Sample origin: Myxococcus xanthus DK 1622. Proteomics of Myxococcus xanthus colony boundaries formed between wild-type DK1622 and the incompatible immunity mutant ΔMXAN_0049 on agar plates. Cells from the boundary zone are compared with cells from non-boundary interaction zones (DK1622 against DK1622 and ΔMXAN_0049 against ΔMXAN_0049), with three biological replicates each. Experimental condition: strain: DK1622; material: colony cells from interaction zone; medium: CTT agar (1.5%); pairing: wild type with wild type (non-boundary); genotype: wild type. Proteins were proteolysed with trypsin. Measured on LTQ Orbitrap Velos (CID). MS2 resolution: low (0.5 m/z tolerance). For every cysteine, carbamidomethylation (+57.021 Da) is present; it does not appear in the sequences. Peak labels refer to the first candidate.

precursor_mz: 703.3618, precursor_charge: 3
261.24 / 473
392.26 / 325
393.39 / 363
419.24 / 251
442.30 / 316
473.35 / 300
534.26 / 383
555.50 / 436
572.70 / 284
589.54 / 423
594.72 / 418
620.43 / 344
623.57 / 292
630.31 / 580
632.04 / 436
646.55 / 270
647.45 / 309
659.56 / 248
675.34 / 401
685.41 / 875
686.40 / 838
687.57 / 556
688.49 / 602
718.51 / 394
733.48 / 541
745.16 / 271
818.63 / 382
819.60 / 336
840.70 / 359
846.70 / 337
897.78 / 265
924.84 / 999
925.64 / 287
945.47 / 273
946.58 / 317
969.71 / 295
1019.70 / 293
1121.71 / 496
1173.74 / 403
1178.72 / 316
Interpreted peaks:
y2+ +NK	261.24
y4+ +PD	473.35
y5+ +F	620.43
y6+ +I	733.48
y7+ +I	846.70
y14+++	555.50
b6++	392.26
b10++	632.04
b11++ +I	688.49
b12++ +I	745.16
b13++ +F	818.63
b15++ +PD	924.84
b14-H2O+++ or b14-NH3+++	572.70
First choice: WEEIKPQVDHIIFPDNK [90%]
Modified residues: none | Chemical formula: C98H146N24O28 | Monoisotopic mass: 2107.0738 Da | Precursor error: -4.9 ppm | Explained intensity: 35% | Protein's organism: Myxococcus xanthus